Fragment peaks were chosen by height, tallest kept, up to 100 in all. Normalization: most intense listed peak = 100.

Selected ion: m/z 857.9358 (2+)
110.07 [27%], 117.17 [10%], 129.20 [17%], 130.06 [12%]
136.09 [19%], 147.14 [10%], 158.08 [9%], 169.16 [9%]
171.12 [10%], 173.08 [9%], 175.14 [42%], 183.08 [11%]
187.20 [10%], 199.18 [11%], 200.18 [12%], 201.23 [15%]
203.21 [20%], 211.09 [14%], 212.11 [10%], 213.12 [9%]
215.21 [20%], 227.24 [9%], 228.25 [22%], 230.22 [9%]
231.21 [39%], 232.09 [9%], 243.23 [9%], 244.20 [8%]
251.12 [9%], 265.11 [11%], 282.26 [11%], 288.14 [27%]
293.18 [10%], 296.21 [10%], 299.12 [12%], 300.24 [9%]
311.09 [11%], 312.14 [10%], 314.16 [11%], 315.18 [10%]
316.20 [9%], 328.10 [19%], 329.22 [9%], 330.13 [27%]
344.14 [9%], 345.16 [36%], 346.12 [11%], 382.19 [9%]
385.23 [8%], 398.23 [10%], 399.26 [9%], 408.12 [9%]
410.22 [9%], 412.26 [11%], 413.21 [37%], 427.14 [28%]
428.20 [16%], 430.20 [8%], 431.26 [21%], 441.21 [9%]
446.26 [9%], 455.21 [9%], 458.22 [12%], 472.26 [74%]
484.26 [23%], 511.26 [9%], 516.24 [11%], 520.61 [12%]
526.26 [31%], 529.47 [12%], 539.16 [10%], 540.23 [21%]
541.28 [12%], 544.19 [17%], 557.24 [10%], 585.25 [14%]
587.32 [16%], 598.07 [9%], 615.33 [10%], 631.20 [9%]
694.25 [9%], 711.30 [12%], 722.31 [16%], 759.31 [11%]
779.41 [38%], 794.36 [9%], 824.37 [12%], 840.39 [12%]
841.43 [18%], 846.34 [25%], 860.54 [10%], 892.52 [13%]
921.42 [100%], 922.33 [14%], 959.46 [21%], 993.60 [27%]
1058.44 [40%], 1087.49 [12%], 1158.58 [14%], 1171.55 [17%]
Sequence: VQTEVAQLSGDDPLSR 0.99
Mods: none
Chemical formula: C71H119N21O28
Matched intensity: 22%
Measured neutral mass: 1713.857 Da
Order not fixed by the main ion series: V1-Q2, G10-D11, P13-S15
Peak annotations: 158.08: y1-NH3, 175.14: y1, 200.18: a2, 211.09: b2-NH3, 228.25: b2, 311.09: b3-H2O, 329.22: b3, 430.20: a4, 441.21: b4-NH3, 455.21: y4-NH3, 458.22: b4, 472.26: y4, 540.23: b5-NH3, 557.24: b5, 587.32: y5, 759.31: y7, 846.34: y8, 959.46: y9, 1087.49: y10, 1158.58: y11

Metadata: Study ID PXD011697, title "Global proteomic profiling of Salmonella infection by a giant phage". The specimen is from Salmonella phage SPN3US. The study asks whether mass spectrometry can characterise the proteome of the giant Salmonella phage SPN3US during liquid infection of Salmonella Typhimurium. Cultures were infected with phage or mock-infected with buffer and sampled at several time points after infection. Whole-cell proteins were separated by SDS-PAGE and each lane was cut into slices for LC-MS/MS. The proteins were cleaved with trypsin. Measurements were performed with Orbitrap Fusion Lumos as the instrument. Fragment tolerance: 0.5 m/z.